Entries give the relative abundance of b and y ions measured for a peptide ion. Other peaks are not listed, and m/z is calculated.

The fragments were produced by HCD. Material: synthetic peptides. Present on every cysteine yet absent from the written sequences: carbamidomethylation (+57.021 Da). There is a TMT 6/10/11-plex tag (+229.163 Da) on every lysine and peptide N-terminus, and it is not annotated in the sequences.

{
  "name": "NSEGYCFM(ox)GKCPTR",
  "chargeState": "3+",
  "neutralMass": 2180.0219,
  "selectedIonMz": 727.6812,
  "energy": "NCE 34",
  "x": [175.119, 344.213, 373.219, 431.245, 445.758, 474.268, 533.250, 560.288, 617.309, 701.336, 780.373, 811.378, 824.897, 904.912, 940.403, 947.529, 1003.962, 1087.472],
  "rel": [100, 80, 60, 30, 20, 50, 20, 60, 60, 60, 90, 30, 20, 10, 50, 20, 20, 10],
  "ann": ["y1", "b1", "y3", "b2", "y5^2", "y6^2", "y4", "b3", "b4", "y9^2", "b5", "y11^2", "b10^2", "b11^2", "b6", "y6", "b13^2", "b7"]
}

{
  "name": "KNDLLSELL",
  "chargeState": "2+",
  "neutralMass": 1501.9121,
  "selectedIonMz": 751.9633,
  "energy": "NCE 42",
  "x": [132.102, 245.186, 465.295, 521.837, 565.353, 587.428, 629.874, 816.498, 929.582, 1042.666],
  "rel": [8, 15, 100, 81, 65, 8, 42, 38, 15, 8],
  "ann": ["y1", "y2", "b4^2", "b5^2", "b6^2", "b1", "b7^2", "b3", "b4", "b5"]
}

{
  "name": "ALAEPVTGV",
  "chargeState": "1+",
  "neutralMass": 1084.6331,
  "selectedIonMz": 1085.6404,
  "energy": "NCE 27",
  "x": [276.155, 301.207, 414.291, 472.277, 485.328, 601.319, 614.371, 711.424, 785.440, 810.492, 911.540, 968.561],
  "rel": [3, 6, 14, 13, 19, 2, 100, 5, 2, 20, 14, 5],
  "ann": ["y3", "b1", "b2", "y5", "b3", "y6", "b4", "b5", "y8", "b6", "b7", "b8"]
}

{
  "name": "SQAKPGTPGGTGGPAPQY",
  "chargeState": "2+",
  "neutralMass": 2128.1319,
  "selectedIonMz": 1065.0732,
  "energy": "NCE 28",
  "x": [310.140, 317.202, 407.193, 445.261, 478.230, 516.298, 575.282, 632.304, 641.880, 670.390, 689.325, 720.914, 749.425, 777.936, 790.373, 826.462, 847.394, 861.981, 873.556, 910.507, 974.536, 1001.469, 1027.630, 1102.516, 1128.678, 1256.591, 1282.752, 1339.773, 1440.821, 1497.843, 1554.864, 1722.954],
  "rel": [5, 3, 91, 5, 2, 6, 10, 6, 2, 1, 7, 4, 6, 21, 2, 4, 2, 100, 61, 2, 33, 29, 4, 1, 33, 18, 3, 3, 5, 4, 6, 11],
  "ann": ["y2", "b1", "y3", "b2", "y4", "b3", "y5", "y6", "b9^2", "b10^2", "y7", "b11^2", "b12^2", "b13^2", "y8", "b14^2", "y9", "b15^2", "b4", "b16^2", "b17^2", "y11", "b6", "y12", "b7", "y14", "b9", "b10", "b11", "b12", "b13", "b15"]
}

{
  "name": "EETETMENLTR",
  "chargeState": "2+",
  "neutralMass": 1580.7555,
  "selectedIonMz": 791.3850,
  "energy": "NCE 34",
  "x": [175.119, 276.167, 359.213, 389.251, 488.255, 503.294, 589.303, 632.336, 718.346, 763.377, 819.393, 864.424, 950.434, 993.467, 1079.476, 1094.515, 1193.519, 1223.557, 1407.651],
  "rel": [100, 7, 48, 10, 39, 47, 11, 8, 39, 7, 44, 17, 26, 7, 29, 21, 19, 18, 11],
  "ann": ["y1", "y2", "b1", "y3", "b2", "y4", "b3", "y5", "b4", "y6", "b5", "y7", "b6", "y8", "b7", "y9", "b8", "y10", "b10"]
}

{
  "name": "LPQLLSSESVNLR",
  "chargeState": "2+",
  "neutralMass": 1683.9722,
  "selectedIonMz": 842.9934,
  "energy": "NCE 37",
  "x": [175.119, 288.203, 343.254, 402.246, 440.307, 501.314, 568.366, 588.346, 671.870, 681.450, 717.389, 794.534, 804.421, 881.566, 891.453, 968.598, 1004.537, 1097.640, 1117.621, 1184.672, 1245.680, 1283.741, 1342.733, 1397.784, 1510.868],
  "rel": [15, 3, 80, 3, 3, 3, 12, 17, 4, 13, 3, 10, 8, 4, 22, 2, 19, 3, 16, 4, 5, 1, 100, 2, 3],
  "ann": ["y1", "y2", "b1", "y3", "b2", "y4", "b3", "y5", "y12^2", "b4", "y6", "b5", "y7", "b6", "y8", "b7", "y9", "b8", "y10", "b9", "y11", "b10", "y12", "b11", "b12"]
}

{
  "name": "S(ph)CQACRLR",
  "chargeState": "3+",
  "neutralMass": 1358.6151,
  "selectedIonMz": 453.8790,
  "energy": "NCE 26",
  "x": [175.119, 288.203, 302.671, 338.190, 397.169, 402.219, 482.234, 536.717, 593.259, 685.258, 756.295],
  "rel": [62, 17, 18, 46, 35, 24, 100, 21, 27, 27, 9],
  "ann": ["y1", "y2", "y4^2", "y5^2", "b1", "y6^2", "y7^2", "b6^2", "b7^2", "b3", "b4"]
}

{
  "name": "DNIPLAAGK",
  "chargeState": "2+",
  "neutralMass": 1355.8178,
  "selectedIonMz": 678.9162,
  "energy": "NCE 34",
  "x": [345.197, 376.276, 393.258, 433.297, 459.240, 504.334, 572.324, 575.371, 669.377, 688.456, 782.461, 785.508, 853.498, 898.592, 924.535, 981.557, 1012.635],
  "rel": [17, 6, 2, 17, 45, 17, 69, 15, 4, 6, 8, 100, 8, 5, 5, 2, 6],
  "ann": ["b1", "y1", "y6^2", "y2", "b2", "y3", "b3", "y4", "b4", "y5", "b5", "y6", "b6", "y7", "b7", "b8", "y8"]
}

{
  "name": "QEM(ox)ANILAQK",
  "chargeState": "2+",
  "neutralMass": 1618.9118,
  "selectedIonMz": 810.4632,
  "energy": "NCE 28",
  "x": [358.229, 376.276, 401.273, 487.271, 504.334, 575.371, 634.307, 688.456, 705.344, 819.387, 915.582, 932.471, 986.620, 1045.555, 1116.592, 1133.655, 1244.651, 1262.698],
  "rel": [86, 92, 9, 74, 74, 100, 15, 76, 13, 29, 23, 30, 27, 24, 21, 10, 13, 14],
  "ann": ["b1", "y1", "y5^2", "b2", "y2", "y3", "b3", "y4", "b4", "b5", "y6", "b6", "y7", "b7", "b8", "y8", "b9", "y9"]
}

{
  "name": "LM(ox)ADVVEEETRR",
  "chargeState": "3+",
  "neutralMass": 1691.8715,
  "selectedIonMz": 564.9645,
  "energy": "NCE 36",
  "x": [175.119, 216.638, 281.159, 331.220, 343.254, 345.680, 410.201, 432.268, 459.736, 490.290, 509.270, 561.310, 566.783, 602.302, 675.820, 676.354, 690.353, 759.887, 775.422, 819.396, 874.491, 918.464, 1003.533, 1017.532],
  "rel": [39, 28, 21, 2, 13, 37, 11, 6, 11, 9, 100, 13, 6, 15, 1, 39, 9, 5, 26, 14, 6, 6, 3, 1],
  "ann": ["y1", "y3^2", "y4^2", "y2", "b1", "y5^2", "y6^2", "y3", "y7^2", "b2", "y8^2", "y4", "y9^2", "y10^2", "y11^2", "b4", "y5", "b11^2", "b5", "y6", "b6", "y7", "b7", "y8"]
}

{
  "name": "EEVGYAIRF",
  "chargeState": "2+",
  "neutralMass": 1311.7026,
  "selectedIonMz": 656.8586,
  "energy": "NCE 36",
  "x": [166.086, 322.187, 359.213, 488.255, 574.319, 587.324, 644.345, 726.393, 807.409, 825.462, 878.446, 954.504, 991.530],
  "rel": [11, 7, 21, 34, 18, 14, 54, 18, 69, 27, 100, 30, 28],
  "ann": ["y1", "y2", "b1", "b2", "b8^2", "b3", "b4", "y6", "b5", "y7", "b6", "y8", "b7"]
}

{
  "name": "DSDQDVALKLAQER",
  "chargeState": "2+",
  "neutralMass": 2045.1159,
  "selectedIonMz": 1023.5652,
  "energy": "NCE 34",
  "x": [175.119, 304.162, 345.197, 432.229, 503.257, 543.845, 547.256, 579.364, 616.341, 628.898, 675.315, 686.411, 715.898, 750.441, 772.440, 790.342, 807.954, 851.470, 871.988, 889.410, 936.509, 960.447, 973.599, 1073.531, 1086.683, 1157.720, 1256.789, 1371.816, 1430.789, 1499.874, 1543.873, 1614.910, 1701.933, 1872.011],
  "rel": [52, 8, 47, 20, 20, 2, 100, 6, 20, 54, 11, 5, 11, 74, 8, 94, 12, 95, 9, 15, 22, 15, 13, 8, 11, 17, 36, 5, 5, 17, 3, 3, 4, 2],
  "ann": ["y1", "y2", "b1", "b2", "y4", "y7^2", "b3", "y8^2", "y5", "y9^2", "b4", "y10^2", "b9^2", "y11^2", "b10^2", "b5", "y12^2", "y13^2", "b12^2", "b6", "b13^2", "b7", "y6", "b8", "y7", "y8", "y9", "y10", "b9", "y11", "b10", "b11", "y13", "b13"]
}